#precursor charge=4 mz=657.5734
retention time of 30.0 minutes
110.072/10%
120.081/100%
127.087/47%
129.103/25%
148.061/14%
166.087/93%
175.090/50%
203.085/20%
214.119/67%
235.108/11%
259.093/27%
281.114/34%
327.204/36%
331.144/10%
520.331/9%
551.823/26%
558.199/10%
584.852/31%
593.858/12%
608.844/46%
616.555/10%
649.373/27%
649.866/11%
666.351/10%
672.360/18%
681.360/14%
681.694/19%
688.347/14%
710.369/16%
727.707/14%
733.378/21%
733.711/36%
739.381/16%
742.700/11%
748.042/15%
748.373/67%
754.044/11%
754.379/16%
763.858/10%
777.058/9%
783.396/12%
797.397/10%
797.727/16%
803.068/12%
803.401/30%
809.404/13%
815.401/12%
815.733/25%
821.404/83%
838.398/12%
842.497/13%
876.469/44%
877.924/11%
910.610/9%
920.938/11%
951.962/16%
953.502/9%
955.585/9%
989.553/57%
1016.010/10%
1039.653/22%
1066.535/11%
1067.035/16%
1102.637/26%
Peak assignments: {"120.081": "imm. F", "166.087": "y1", "821.404": "b22+++", "175.090": "a2", "281.114": "y2", "203.085": "b2", "681.694": "b18+++ iso1", "710.369": "b19+++", "739.381": "b20+++", "688.347": "b6", "681.360": "b18+++", "920.938": "y16++", "110.072": "imm. H", "331.144": "b3", "763.858": "y13++"}
Plausible peptides:
1. AMQTKQVSNIGRKDYLAHSSMDF [fairly high]
Mods: none
Molecular formula: C112H179N33O36S2
Calculated monoisotopic mass: 2626.2632 Da
Precursor error: +0.5 ppm
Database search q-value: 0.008
Organism: Homo sapiens
Precursor neutral mass: 2626.264 Da

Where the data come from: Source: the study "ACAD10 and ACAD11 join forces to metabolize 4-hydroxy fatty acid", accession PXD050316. Source organism: Homo sapiens. Conditions of this sample: material: cell lysate affinity pull-down; extract: anti-HA pull-down. Cleavage enzyme: Glu-C. Run on Orbitrap Fusion Lumos, fragmented with HCD.